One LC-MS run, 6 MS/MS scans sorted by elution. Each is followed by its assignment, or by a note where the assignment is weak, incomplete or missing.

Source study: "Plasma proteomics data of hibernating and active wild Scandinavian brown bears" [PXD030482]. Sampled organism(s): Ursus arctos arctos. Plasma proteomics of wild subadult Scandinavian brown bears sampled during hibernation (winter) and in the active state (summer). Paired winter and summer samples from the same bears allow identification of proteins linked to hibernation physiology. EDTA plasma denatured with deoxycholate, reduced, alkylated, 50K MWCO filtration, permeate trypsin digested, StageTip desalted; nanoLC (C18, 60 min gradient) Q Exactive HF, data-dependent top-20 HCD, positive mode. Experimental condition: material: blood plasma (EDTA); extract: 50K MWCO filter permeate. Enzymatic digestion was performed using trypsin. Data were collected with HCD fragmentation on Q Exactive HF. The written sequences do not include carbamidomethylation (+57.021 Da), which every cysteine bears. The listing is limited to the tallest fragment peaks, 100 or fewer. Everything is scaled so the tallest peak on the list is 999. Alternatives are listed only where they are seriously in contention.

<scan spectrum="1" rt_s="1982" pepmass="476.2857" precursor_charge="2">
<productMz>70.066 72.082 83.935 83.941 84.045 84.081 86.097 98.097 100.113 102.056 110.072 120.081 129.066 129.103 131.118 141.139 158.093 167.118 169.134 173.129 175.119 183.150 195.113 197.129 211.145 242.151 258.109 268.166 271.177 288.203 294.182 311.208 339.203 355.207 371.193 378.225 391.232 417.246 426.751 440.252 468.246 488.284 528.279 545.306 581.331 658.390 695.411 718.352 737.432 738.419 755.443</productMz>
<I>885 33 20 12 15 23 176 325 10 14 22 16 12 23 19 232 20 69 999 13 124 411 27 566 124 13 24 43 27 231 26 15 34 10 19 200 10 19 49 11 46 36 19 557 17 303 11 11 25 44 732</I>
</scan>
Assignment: [Delta:H(2)C(2)]-VAPLGAELR (medium, 65%)
Assignments: 175.119 [y_1 +R] | 288.203 [y_2 +L] | 417.246 [y_3 +E] | 488.284 [y_4 +A] | 545.306 [y_5 +G] | 658.390 [y_6 +L] | 755.443 [y_7 +P] | 378.225 [y_7++] | 197.129 [b_2 +[Delta:H(2)C(2)]-VA] | 294.182 [b_3 +P] | 158.093 [y_1-NH3] | 271.177 [y_2-NH3] | 528.279 [y_5-NH3] | 737.432 [y_7-H2O] | 738.419 [y_7-NH3] | 98.097 [a_1] | 169.134 [a_2] | 129.066 [internal-GA] | 183.150 [internal-PL-CO] | 211.145 [internal-PL] | 242.151 [internal-LGA] | 258.109 [internal-GAE] | 268.166 [internal-PLG] | 339.203 [internal-APLG] | 371.193 [internal-LGAE] | 468.246 [internal-PLGAE] | 581.331 [internal-PLGAEL] | 70.066 [immonium P] | 72.082 [immonium V] | 84.045 [immonium E-H2O] | 86.097 [immonium L/I] | 102.056 [immonium E]

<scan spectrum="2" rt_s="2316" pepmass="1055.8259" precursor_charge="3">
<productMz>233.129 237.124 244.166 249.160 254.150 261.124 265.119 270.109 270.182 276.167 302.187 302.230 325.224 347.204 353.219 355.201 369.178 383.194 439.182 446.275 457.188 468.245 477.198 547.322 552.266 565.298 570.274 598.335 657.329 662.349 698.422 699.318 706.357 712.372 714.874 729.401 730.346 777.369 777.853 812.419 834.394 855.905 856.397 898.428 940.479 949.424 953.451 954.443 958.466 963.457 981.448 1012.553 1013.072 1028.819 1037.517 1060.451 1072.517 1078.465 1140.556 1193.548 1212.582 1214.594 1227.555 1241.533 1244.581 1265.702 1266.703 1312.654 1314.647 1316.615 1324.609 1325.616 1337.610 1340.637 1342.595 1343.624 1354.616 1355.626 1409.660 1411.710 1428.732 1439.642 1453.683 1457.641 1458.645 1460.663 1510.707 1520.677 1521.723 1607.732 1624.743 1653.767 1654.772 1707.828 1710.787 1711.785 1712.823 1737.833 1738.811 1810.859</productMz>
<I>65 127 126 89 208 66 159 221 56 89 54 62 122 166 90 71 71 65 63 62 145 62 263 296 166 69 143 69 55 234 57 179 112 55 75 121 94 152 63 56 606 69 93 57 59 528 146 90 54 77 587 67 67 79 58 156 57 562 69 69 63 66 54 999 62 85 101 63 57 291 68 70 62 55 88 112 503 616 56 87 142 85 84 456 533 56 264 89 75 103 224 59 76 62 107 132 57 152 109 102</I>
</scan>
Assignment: TYIFDHGFPYTDPVGVLYEDGDDTVATR at M+2 (high, 99%)
Assignments: 276.167 [y_2 +TR] | 347.204 [y_3 +A] | 446.275 [y_4 +V] | 547.322 [y_5 +T] | 662.349 [y_6 +D] | 949.424 [y_9 +DGD] | 1078.465 [y_10 +E] | 1241.533 [y_11 +Y] | 1354.616 [y_12 +L] | 1453.683 [y_13 +V] | 1510.707 [y_14 +G] | 265.119 [b_2 +TY] | 981.448 [b_8] | 1457.641 [b_12] | 777.853 [b_13++ +P] | 1653.767 [b_14 +V] | 1710.787 [b_15 +G] | 1060.451 [y_10-H2O] | 953.451 [y_18-NH3++] | 1324.609 [b_11-H2O] | 1439.642 [b_12-H2O] | 237.124 [a_2] | 233.129 [internal-PY-CO] | 254.150 [internal-PVG] | 261.124 [internal-PY] | 270.182 [internal-GVL] | 353.219 [internal-PVGV] | 369.178 [internal-DPVG] | 457.188 [internal-FDHG] | 477.198 [internal-PYTD] | 1325.616 [b_11-H2O isotope] | 1355.626 [y_12 isotope] | 1458.645 [b_12 isotope] | 1654.772 [b_14 isotope] | 1711.785 [b_15 isotope]

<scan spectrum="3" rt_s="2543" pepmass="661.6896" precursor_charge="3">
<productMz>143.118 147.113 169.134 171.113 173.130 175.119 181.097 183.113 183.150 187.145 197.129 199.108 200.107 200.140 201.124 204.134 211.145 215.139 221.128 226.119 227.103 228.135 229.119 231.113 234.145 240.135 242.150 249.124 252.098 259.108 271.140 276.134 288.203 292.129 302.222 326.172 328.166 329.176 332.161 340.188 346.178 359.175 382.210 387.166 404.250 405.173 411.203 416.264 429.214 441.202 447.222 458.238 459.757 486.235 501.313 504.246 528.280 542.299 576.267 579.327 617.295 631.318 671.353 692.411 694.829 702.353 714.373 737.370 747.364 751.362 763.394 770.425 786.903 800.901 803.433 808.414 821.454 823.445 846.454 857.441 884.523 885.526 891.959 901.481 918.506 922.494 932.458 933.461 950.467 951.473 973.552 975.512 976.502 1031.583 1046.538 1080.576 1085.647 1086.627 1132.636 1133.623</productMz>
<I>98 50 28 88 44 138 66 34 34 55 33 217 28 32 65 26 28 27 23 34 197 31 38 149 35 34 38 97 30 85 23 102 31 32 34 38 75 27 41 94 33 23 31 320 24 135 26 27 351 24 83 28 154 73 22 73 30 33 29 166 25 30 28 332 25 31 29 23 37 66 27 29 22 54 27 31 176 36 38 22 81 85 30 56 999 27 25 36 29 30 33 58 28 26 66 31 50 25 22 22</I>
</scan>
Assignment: EFQVPTFTIPELYQLR at M+2 (high, 99%)
Assignments: 175.119 [y_1 +R] | 288.203 [y_2 +L] | 416.264 [y_3 +Q] | 579.327 [y_4 +Y] | 692.411 [y_5 +L] | 821.454 [y_6 +E] | 918.506 [y_7 +P] | 459.757 [y_7++] | 1031.583 [y_8 +I] | 1132.636 [y_9 +T] | 405.173 [b_3 +EFQ] | 504.246 [b_4 +V] | 702.353 [b_6 +PT] | 950.467 [b_8 +FT] | 803.433 [y_6-H2O] | 901.481 [y_7-NH3] | 259.108 [b_2-H2O] | 387.166 [b_3-H2O] | 486.235 [b_4-H2O] | 932.458 [b_8-H2O] | 249.124 [a_2] | 169.134 [internal-VP-CO] | 171.113 [internal-PT-CO] | 181.097 [internal-PT-H2O] | 183.150 [internal-IP-CO] | 187.145 [internal-TI-CO] | 197.129 [internal-VP] | 199.108 [internal-PT] | 200.140 [internal-QV-CO] | 211.145 [internal-IP] | 215.139 [internal-TI] | 227.103 [internal-PE] | 228.135 [internal-QV] | 242.150 [internal-QL] | 276.134 [internal-FQ] | 292.129 [internal-YQ] | 328.166 [internal-PTF-H2O] | 340.188 [internal-IPE] | 346.178 [internal-PTF] | 447.222 [internal-PTFT] | 933.461 [b_8-H2O isotope] | 951.473 [b_8 isotope]

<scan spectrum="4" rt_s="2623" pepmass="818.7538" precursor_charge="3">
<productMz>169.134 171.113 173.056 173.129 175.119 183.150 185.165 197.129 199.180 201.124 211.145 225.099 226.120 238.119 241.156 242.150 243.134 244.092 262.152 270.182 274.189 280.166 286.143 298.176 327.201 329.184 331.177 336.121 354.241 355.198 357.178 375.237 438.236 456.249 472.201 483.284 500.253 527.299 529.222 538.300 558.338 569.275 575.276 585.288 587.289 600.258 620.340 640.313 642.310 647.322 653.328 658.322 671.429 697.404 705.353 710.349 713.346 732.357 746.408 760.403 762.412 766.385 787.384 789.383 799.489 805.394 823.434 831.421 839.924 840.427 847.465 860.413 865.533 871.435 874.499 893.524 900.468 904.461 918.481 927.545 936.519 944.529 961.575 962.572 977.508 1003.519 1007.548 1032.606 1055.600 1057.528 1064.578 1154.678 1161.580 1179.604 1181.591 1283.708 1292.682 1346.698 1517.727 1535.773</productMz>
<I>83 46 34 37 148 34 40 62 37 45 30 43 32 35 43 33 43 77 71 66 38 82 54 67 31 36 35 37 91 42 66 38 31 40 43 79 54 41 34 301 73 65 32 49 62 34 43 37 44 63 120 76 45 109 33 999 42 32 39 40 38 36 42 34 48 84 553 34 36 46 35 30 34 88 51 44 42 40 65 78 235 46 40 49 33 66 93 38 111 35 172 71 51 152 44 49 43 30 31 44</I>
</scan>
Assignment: ASPVTMAFLN[Deamidated]GALDGALLGDYLSR at M+1 (fairly high, 90%)
Assignments: 175.119 [y_1 +R] | 262.152 [y_2 +S] | 375.237 [y_3 +L] | 538.300 [y_4 +Y] | 653.328 [y_5 +D] | 710.349 [y_6 +G] | 823.434 [y_7 +L] | 936.519 [y_8 +L] | 1007.548 [y_9 +A] | 1064.578 [y_10 +G] | 1179.604 [y_11 +D] | 1292.682 [y_12 +L] | 1535.773 [y_15 +N[Deamidated]GA] | 355.198 [b_4] | 456.249 [b_5 +T] | 587.289 [b_6 +M] | 658.322 [b_7 +A] | 805.394 [b_8 +F] | 918.481 [b_9 +L] | 1517.727 [b_16] | 1346.698 [y_13-NH3] | 238.119 [b_3-H2O] | 438.236 [b_5-H2O] | 569.275 [b_6-H2O] | 640.313 [b_7-H2O] | 787.384 [b_8-H2O] | 900.468 [b_9-H2O] | 327.201 [a_4] | 169.134 [internal-PV-CO] | 171.113 [internal-LG] | 173.056 [internal-N[Deamidated]G] | 173.129 [internal-VT-CO] | 197.129 [internal-PV] | 201.124 [internal-VT] | 242.150 [internal-GAL] | 244.092 [internal-N[Deamidated]GA] | 280.166 [internal-PVT-H2O] | 286.143 [internal-LN[Deamidated]G] | 298.176 [internal-PVT] | 336.121 [internal-GDY] | 357.178 [internal-LN[Deamidated]GA] | 500.253 [internal-PVTMA] | 647.322 [internal-PVTMAF]

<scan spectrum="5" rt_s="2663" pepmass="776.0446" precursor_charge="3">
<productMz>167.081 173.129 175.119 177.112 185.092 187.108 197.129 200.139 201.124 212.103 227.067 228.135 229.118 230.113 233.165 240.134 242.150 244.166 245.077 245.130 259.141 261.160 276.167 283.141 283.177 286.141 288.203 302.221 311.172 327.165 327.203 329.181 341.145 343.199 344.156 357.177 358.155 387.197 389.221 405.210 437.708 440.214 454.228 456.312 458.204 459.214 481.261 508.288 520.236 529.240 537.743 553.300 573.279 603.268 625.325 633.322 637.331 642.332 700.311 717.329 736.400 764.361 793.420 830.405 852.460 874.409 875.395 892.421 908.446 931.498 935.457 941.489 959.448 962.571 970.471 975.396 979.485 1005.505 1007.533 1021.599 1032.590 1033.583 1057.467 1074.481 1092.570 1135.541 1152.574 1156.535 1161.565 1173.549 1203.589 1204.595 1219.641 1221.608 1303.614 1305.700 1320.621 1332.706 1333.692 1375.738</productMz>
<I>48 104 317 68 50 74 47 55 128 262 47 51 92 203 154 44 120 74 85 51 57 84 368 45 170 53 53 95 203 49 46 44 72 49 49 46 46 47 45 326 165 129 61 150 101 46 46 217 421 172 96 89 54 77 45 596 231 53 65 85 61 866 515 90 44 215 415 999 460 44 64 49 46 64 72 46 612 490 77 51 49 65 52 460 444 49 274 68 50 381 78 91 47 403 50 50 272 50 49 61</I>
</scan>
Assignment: VKDMENLEDVFIQMLDETR at M+1 (high, 99%)
Assignments: 175.119 [y_1 +R] | 276.167 [y_2 +T] | 405.210 [y_3 +E] | 520.236 [y_4 +D] | 633.322 [y_5 +L] | 764.361 [y_6 +M] | 892.421 [y_7 +Q] | 1005.505 [y_8 +I] | 1152.574 [y_9 +F] | 343.199 [b_3 +VKD] | 717.329 [b_6 +MEN] | 830.405 [b_7 +L] | 959.448 [b_8 +E] | 1074.481 [b_9 +D] | 537.743 [b_9++] | 1173.549 [b_10 +V] | 1320.621 [b_11 +F] | 259.141 [y_2-NH3] | 387.197 [y_3-H2O] | 874.409 [y_7-H2O] | 875.395 [y_7-NH3] | 437.708 [y_7-H2O++] | 1135.541 [y_9-NH3] | 200.139 [internal-NL-CO] | 201.124 [internal-LD-CO] | 227.067 [internal-ED-H2O] | 228.135 [internal-NL] | 229.118 [internal-LD] | 233.165 [internal-FI-CO] | 242.150 [internal-IQ] | 245.077 [internal-ED] | 245.130 [internal-ML] | 261.160 [internal-FI] | 357.177 [internal-ENL] | 389.221 [internal-FIQ]

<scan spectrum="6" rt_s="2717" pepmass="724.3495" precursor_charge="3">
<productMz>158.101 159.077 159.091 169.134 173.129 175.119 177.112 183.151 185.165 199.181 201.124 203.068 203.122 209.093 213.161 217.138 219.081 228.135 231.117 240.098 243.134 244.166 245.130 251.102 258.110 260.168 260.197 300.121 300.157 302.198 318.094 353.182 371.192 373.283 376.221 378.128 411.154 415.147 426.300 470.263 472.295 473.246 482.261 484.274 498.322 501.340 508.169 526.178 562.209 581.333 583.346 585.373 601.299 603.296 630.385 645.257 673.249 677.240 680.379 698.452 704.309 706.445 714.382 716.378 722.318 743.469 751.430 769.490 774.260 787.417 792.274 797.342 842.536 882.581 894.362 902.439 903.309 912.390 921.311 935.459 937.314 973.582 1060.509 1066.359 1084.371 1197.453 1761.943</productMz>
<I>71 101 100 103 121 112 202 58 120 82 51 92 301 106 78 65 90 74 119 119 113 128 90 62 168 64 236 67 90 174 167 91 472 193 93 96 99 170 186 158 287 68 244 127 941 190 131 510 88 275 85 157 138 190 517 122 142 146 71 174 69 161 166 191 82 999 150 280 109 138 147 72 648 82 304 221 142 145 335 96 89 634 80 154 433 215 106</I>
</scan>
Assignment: EPSDDFDDYIMVIEQIIK at M+1 (high, 99%)
Assignments: 260.197 [y_2 +IK] | 373.283 [y_3 +I] | 501.340 [y_4 +Q] | 630.385 [y_5 +E] | 743.469 [y_6 +I] | 842.536 [y_7 +V] | 973.582 [y_8 +M] | 921.311 [b_8] | 1084.371 [b_9 +Y] | 1197.453 [b_10 +I] | 209.093 [b_2-H2O] | 411.154 [b_4-H2O] | 526.178 [b_5-H2O] | 673.249 [b_6-H2O] | 903.309 [b_8-H2O] | 1066.359 [b_9-H2O] | 300.121 [internal-PSD] | 318.094 [internal-SDD] | 353.182 [internal-IEQ-H2O] | 371.192 [internal-IEQ] | 378.128 [internal-DDF] | 415.147 [internal-PSDD] | 470.263 [internal-VIEQ] | 473.246 [internal-MVIE] | 484.274 [internal-IEQI] | 677.240 [internal-PSDDFD]